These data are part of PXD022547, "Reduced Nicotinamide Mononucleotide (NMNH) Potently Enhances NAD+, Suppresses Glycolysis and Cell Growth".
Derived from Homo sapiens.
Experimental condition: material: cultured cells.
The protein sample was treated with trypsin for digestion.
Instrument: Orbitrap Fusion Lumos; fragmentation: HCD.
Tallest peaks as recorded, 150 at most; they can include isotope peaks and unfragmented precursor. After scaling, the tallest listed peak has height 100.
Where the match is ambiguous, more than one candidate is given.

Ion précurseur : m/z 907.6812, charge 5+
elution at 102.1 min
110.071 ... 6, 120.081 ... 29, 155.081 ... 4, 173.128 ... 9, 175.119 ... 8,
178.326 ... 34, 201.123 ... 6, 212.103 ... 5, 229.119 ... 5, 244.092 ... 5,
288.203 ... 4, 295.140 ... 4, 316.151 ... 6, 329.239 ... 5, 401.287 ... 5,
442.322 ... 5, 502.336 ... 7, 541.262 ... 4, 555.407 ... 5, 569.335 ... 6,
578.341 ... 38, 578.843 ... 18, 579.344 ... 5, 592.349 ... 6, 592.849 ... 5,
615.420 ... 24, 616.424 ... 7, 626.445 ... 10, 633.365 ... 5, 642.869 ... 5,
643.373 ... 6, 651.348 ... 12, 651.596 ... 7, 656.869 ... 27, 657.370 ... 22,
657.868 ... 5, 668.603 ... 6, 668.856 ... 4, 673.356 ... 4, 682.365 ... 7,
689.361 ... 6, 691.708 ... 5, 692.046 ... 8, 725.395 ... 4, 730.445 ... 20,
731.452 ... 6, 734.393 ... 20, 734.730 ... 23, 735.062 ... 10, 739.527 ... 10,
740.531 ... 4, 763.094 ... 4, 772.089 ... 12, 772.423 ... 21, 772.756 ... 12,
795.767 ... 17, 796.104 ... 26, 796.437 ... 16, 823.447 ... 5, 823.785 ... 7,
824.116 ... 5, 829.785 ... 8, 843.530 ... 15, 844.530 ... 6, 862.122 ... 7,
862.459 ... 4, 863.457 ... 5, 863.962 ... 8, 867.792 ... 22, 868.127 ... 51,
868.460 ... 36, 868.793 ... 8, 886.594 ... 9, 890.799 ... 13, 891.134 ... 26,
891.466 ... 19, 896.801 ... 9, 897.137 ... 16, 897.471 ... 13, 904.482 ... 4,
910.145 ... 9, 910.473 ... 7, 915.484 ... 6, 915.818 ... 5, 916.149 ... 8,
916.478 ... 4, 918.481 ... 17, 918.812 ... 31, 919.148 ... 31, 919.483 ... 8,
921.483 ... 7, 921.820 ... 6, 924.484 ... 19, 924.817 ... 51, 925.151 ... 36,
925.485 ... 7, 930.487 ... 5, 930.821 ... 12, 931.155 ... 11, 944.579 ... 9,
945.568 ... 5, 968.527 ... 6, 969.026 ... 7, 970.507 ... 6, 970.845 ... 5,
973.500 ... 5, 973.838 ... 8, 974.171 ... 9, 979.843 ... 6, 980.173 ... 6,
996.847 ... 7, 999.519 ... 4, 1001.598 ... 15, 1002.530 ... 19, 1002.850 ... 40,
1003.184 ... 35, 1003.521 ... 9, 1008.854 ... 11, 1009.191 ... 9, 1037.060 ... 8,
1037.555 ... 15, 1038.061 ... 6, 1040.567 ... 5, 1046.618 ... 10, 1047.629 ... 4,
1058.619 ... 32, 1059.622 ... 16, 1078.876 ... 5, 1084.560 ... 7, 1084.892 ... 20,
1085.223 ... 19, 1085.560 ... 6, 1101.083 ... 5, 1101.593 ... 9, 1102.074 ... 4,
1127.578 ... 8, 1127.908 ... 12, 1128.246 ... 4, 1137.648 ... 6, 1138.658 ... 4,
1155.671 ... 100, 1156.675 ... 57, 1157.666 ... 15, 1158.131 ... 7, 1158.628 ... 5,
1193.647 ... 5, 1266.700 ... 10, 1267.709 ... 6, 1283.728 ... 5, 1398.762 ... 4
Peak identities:
- 175.119: y1
- 288.203: y2
- 401.287: y3
- 502.336: y4
- 615.420: y5
- 730.445: y6
- 843.530: y7
- 944.579: y8
- 1001.598: y9
- 1058.619: y10
- 1155.671: y11
- 578.341: y11++
- 1283.728: y12
- 1398.762: y13
- 329.239: b1
- 442.322: b2
- 555.407: b3
- 626.445: b4
- 739.527: b5
- 886.594: b6
- 1046.618: b7
- 592.349: b8++
- 656.869: b9++
- 863.457: b12++
- 968.527: b14++
- 1037.060: b15++
- 691.708: b15+++
- 1101.083: b16++
- 734.393: b16+++
- 772.089: b17+++
- 795.767: b18+++
- 867.792: b20+++
- 896.801: b21+++
- 930.487: b22+++
- 1084.560: b26+++
- 569.335: y11-H2O++
- 1266.700: y12-NH3
- 633.365: y12-H2O++
- 915.484: y17-NH3++
- 155.081: internal-PG
- 173.128: internal-SL-CO
- 201.123: internal-SL
- 212.103: internal-PGG
- 229.119: internal-LD
- 244.092: internal-DQ
- 316.151: internal-SLD
- 541.262: internal-PGGTLD
- 110.071: imm. H
- 120.081: imm. F
- 578.843: y11++ iso1
- 579.344: y11++ iso2
- 592.849: b8++ iso1
- 616.424: y5 iso1
- 657.370: b9++ iso1
- 657.868: b9++ iso2
- 692.046: b15+++ iso1
- 731.452: y6 iso1
- 734.730: b16+++ iso1
- 735.062: b16+++ iso2
- 740.531: b5 iso1
- 772.423: b17+++ iso1
- 772.756: b17+++ iso2
- 796.104: b18+++ iso1
- 796.437: b18+++ iso2
- 844.530: y7 iso1
- 863.962: b12++ iso1
- 868.127: b20+++ iso1
- 868.460: b20+++ iso2
- 868.793: b20+++ iso3
- 897.137: b21+++ iso1
- 897.471: b21+++ iso2
- 930.821: b22+++ iso1
- 931.155: b22+++ iso2
- 969.026: b14++ iso1
- 1037.555: b15++ iso1
- 1038.061: b15++ iso2
- 1047.629: b7 iso1
- 1059.622: y10 iso1
- 1084.892: b26+++ iso1
- 1085.223: b26+++ iso2
- 1085.560: b26+++ iso3
- 1101.593: b16++ iso1
- 1156.675: y11 iso1
- 1267.709: y12-NH3 iso1
First choice: [TMT6plex]-VLLALFC[Carbamidomethyl]HEPC[Carbamidomethyl]RPLHQLATDSTFSLDQPGGTLDLTLIR (prob. 99%)
Modified residues: a TMT 6/10/11-plex tag on the N-terminus, carbamidomethylation on C7 and carbamidomethylation on C11 | Formula: C199[13C]4H326N53[15N]O59S2 | Monoisotopic mass: 4533.3715 Da | Intensity explained: 61% | Bonds covered: 31 of 37 | Protein: Transcription intermediary factor 1-beta (TRIM28, Q13263) | Taxon: Homo sapiens | Order taken from the database: P10-R12, P13-L14, T19-D20, F23-L25